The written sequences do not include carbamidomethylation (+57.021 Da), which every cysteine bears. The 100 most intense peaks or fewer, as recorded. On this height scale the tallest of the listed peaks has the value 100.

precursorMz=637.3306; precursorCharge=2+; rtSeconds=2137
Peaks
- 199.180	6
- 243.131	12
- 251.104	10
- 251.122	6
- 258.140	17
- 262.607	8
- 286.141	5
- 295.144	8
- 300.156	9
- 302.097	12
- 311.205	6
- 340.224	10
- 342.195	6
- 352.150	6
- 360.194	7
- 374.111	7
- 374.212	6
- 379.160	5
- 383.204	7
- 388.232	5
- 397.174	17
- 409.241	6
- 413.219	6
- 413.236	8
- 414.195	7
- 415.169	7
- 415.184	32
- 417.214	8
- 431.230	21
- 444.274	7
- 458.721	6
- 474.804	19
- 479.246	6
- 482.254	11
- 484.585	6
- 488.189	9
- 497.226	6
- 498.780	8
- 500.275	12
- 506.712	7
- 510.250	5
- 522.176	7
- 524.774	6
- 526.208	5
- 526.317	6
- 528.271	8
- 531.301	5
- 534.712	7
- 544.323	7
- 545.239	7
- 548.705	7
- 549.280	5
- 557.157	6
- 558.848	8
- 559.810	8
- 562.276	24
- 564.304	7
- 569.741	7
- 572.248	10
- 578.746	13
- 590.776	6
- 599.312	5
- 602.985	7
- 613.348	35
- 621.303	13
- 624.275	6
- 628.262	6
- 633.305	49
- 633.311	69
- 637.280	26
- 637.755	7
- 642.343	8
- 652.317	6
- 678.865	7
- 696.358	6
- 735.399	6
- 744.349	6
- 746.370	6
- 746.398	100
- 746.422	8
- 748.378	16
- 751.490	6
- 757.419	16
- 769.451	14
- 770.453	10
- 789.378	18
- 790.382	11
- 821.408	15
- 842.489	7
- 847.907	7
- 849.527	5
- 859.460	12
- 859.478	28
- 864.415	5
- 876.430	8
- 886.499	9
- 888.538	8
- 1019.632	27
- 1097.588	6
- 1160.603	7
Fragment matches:
mz,ion
360.194,y(3) +GQR
431.230,y(4) +A
562.276,y(5) +M
633.311,y(6) +A
746.398,y(7) +I
859.478,y(8) +L
286.141,b(3) +LDG
415.184,b(4) +E
528.271,b(5) +L
545.239,y(5)-NH3
397.174,b(4)-H2O
510.250,b(5)-H2O
258.140,a(3)
300.156,internal GEL
302.097,internal DGE
Proposed peptide: LDGELIAMAGQR
P(correct): 99%
Chemical formula: C53H92N16O18S
Theoretical neutral mass: 1272.6496 Da
Mass error: -2.3 ppm
Matched intensity: 32%
Cleavages seen: 7 of 11
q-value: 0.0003
Taxon: Caulobacter vibrioides

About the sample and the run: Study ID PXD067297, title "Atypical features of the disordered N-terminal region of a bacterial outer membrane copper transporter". Sample: Caulobacter vibrioides NA1000. The sample: strain: NA1000; medium: PYE. The digesting enzyme was trypsin. Acquisition was done on timsTOF Pro.